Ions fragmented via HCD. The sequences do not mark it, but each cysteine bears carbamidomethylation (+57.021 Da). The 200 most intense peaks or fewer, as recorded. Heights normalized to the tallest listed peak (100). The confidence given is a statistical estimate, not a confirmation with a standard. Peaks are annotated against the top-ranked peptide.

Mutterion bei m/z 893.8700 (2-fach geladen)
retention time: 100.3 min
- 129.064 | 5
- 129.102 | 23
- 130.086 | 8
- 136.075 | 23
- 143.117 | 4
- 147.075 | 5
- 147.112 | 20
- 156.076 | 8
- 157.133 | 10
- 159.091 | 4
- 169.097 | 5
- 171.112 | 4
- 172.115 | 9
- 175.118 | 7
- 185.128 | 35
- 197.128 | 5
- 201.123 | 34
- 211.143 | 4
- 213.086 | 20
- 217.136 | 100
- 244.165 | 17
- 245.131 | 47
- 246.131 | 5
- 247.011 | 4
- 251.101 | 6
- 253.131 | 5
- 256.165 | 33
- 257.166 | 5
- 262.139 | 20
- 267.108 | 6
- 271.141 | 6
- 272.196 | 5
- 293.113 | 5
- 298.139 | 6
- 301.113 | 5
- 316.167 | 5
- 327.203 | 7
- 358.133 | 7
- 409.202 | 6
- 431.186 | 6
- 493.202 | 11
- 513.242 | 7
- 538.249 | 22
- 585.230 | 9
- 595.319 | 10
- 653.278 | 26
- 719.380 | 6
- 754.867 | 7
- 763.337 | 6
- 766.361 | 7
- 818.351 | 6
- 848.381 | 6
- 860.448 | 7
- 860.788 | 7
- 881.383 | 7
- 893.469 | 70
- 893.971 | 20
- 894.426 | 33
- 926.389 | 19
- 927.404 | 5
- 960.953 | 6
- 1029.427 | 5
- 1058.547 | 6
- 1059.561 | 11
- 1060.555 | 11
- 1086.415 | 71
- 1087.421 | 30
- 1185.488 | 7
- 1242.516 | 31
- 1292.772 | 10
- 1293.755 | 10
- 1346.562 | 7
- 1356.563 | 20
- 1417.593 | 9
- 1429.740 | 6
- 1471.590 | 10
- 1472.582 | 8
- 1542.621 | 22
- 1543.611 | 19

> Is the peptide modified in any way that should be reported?
No, none.

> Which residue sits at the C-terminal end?
Lysine, symbol K.

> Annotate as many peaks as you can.
y1-H2O 129.102, y1-NH3 130.086, y1 147.112, int LA-CO 157.133, int LA 185.128, a2 217.136, b2 245.131, y2 262.139, int NGV 271.141, int ADN 301.113, b3 316.167, int ADNG 358.133, y3 409.202, y4 538.249, b6-NH3 585.230, y5 653.278, y6 766.361, y7 926.389, y8 1086.415, y8 M+1 1087.421, y9 1185.488, y10 1242.516, y11 1356.563, y12 1471.590, y12 M+1 1472.582, y13 1542.621, y13 M+1 1543.611

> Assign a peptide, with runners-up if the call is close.
MLADNGVCCIDEFDK (fairly confident, 90%)

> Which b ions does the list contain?
b2 and b3.

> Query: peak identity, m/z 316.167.
m/z 316.167 is b3: the first 3 residues (MLA), charge 1+.

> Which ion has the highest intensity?
That's a2 at m/z 217.136, in other words the first 2 residues (ML), charge 1+, minus CO.

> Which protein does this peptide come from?
DNA replication licensing factor MCM6 (MCM6, Q14566), residues 450 to 464.